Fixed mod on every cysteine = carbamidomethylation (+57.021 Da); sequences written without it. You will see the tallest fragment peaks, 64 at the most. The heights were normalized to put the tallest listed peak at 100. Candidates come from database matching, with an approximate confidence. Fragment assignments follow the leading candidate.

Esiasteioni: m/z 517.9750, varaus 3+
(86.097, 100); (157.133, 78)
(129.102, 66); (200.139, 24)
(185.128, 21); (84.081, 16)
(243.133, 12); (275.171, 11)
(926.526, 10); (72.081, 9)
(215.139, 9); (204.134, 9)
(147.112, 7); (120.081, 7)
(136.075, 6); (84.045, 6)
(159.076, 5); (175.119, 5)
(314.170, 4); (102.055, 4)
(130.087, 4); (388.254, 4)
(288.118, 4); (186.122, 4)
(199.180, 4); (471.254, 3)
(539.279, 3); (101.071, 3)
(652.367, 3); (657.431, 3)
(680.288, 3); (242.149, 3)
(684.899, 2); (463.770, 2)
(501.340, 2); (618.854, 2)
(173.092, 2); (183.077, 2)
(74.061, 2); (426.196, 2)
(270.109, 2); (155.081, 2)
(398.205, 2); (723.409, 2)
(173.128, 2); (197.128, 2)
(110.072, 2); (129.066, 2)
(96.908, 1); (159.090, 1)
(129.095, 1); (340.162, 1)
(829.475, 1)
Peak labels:
ion	m/z
immonium L/I	86.097
a2	157.133
y1-H2O	129.102
int(AK)	200.139
b2	185.128
immonium K-NH3	84.081
int(LE)	243.133
y3	275.171
y10	926.526
immonium V	72.081
int(LE-CO)	215.139
y2	204.134
y1	147.112
immonium E-H2O	84.045
int(LEA)	314.170
immonium E	102.055
y1-NH3	130.087
y4	388.254
y4-NH3 2+	186.122
int(PGDGVL)	539.279
int(AG-CO)	101.071
y7	657.431
int(IAG)	242.149
y10 2+	463.770
y5	501.340
y13-H2O 2+	618.854
y1 2+	74.061
int(PGDGV)	426.196
int(PGD)	270.109
int(PG)	155.081
int(KPGD)	398.205
int(AG)	129.066
y9	829.475
Peptide: AILEAKPGDGVLIAGK
Confidence: very high, 99%
Elemental formula: C70H122N18O21 | Share of listed intensity explained: 88% | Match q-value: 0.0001 | Measured neutral mass: 1550.903 Da | Order not fixed by the main ion series: A1-I2, L3-K6, G8-D9, G10-V11

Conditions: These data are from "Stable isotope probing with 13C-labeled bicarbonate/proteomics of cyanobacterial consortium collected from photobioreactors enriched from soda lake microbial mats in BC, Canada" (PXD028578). Cleavage enzyme: trypsin. The mass spectrometer used was Q Exactive, with HCD as the fragmentation method.